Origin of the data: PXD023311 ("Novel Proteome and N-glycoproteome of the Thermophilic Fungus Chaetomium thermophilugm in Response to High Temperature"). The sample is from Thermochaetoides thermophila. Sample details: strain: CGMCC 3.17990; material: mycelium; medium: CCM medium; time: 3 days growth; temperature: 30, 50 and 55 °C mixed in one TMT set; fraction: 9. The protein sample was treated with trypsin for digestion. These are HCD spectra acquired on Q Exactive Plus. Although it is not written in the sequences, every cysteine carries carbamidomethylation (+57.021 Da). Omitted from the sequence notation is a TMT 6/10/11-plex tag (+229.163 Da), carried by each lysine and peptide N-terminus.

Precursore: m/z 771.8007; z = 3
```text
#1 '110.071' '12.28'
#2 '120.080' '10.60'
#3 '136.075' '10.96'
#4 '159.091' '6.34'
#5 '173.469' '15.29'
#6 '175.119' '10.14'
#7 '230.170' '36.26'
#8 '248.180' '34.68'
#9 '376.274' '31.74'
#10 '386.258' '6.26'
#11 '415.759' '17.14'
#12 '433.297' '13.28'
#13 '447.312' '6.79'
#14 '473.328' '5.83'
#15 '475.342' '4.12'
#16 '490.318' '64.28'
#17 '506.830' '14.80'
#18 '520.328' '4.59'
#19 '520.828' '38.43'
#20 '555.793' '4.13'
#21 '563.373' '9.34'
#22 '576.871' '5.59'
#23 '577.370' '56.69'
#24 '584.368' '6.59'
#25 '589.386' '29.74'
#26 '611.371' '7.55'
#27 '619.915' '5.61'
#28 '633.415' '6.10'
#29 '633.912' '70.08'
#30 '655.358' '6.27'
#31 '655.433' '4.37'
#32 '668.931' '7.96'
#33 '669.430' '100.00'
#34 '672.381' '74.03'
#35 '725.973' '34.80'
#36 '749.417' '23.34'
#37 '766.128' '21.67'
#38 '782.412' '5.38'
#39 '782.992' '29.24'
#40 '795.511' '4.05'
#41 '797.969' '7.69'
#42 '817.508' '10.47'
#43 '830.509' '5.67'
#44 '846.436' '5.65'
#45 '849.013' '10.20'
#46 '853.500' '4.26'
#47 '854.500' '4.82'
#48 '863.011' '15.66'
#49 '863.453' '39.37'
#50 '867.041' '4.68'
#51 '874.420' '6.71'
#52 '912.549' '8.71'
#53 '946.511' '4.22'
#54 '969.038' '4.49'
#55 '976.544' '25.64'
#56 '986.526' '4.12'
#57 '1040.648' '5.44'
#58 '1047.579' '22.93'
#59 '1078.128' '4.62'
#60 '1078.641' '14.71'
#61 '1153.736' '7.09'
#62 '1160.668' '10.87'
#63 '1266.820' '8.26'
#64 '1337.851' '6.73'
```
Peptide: GGKEPLLLALNCVGGK, almost certain
PTMs: only the fixed ones
Theoretical neutral mass: 2312.3859 Da
Precursor error: -2.4 ppm
Intensity explained: 67%
Bond coverage: 11 of 15
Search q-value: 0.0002
Source protein: enoyl-[acyl-carrier-protein] reductase (CTHT_0013250, G0S1D9)
Residues: 310-325
Protein's organism: Chaetomium thermophilum
Neutral mass: 2312.380 Da
Ions assigned: y1 376.274 | y2 433.297 | y3 490.318 | y4 589.386 | y5 749.417 | y6 863.453 | y7 976.544 | y8 1047.579 | y9 1160.668 | b4 830.509 | b4++ 415.759 | b6 1040.648 | b6++ 520.828 | b7 1153.736 | b7++ 577.370 | b8 1266.820 | b8++ 633.912 | b9 1337.851 | b9++ 669.430 | b10++ 725.973 | b11++ 782.992 | b12++ 863.011 | b13++ 912.549 | y6-NH3 846.436 | y13-H2O++ 797.969 | b12-NH3++ 854.500 | prec-NH3+++ 766.128 | intact tag 230.170